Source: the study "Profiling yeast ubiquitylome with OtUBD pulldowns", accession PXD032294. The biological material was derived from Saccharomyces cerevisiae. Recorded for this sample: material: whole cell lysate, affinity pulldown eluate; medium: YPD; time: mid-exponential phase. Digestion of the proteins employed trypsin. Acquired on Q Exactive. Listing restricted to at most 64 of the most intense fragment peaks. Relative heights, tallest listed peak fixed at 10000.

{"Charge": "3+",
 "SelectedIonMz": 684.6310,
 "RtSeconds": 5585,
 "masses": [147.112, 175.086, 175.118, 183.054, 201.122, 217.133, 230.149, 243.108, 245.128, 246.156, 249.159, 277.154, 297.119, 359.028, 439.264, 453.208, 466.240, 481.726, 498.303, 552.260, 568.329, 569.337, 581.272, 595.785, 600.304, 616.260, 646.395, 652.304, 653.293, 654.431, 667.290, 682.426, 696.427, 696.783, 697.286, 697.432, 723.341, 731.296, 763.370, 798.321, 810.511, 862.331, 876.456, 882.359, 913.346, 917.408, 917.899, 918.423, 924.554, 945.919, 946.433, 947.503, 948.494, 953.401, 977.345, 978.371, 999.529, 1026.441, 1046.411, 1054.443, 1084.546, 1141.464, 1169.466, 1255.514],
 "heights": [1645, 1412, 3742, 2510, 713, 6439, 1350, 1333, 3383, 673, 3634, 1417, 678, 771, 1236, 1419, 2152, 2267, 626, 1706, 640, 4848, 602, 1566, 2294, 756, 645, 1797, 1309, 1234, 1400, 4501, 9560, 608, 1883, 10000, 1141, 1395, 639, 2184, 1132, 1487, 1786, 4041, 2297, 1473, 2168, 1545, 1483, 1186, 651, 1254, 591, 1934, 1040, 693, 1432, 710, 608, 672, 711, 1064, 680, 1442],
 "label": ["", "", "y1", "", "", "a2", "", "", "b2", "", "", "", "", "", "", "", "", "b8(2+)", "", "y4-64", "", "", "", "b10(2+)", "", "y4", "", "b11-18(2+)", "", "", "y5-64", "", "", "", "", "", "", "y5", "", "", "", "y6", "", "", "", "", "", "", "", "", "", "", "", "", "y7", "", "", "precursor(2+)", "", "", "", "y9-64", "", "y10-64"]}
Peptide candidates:
- PFITHHNDLDMDM[+15.9949]YMR - uncertain, 45%
- PFITHHNDLDMDMYM[+15.9949]R - uncertain, 45%
The site of the modification is ambiguous.
From protein: Lysine--tRNA ligase, cytoplasmic (KRS1, P15180) | Residues: 285-300 | Organism: Saccharomyces cerevisiae